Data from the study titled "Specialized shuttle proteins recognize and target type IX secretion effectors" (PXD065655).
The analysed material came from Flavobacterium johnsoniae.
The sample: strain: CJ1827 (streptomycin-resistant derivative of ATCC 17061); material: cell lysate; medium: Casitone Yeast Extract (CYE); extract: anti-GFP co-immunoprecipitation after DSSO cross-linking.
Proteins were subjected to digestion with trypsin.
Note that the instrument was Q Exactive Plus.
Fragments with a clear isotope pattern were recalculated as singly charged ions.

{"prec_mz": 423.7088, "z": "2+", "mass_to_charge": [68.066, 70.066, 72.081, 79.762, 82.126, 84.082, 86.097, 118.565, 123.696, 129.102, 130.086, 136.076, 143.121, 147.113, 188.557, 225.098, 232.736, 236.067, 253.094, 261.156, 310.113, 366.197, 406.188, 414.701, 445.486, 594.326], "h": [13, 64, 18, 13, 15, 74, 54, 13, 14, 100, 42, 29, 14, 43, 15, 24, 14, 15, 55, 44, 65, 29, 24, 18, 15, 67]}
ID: DHGIYGGK (confidence 0.99)
Molecular formula: C37H55N11O12
Precursor error: -0.1 ppm
Explained intensity: 72%
Cleavages seen: 5 of 7
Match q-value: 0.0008
Species: Flavobacterium johnsoniae
Peak labels: 129.10 is y1-H2O | 84.08 is K-NH3 immonium | 594.33 is y6 | 310.11 is b3 | 253.09 is b2 | 86.10 is L/I immonium | 261.16 is y3 | 147.11 is y1 | 130.09 is y1-NH3 | 136.08 is Y immonium | 366.20 is y7^2+ | 225.10 is a2 | 414.70 is p-H2O^2+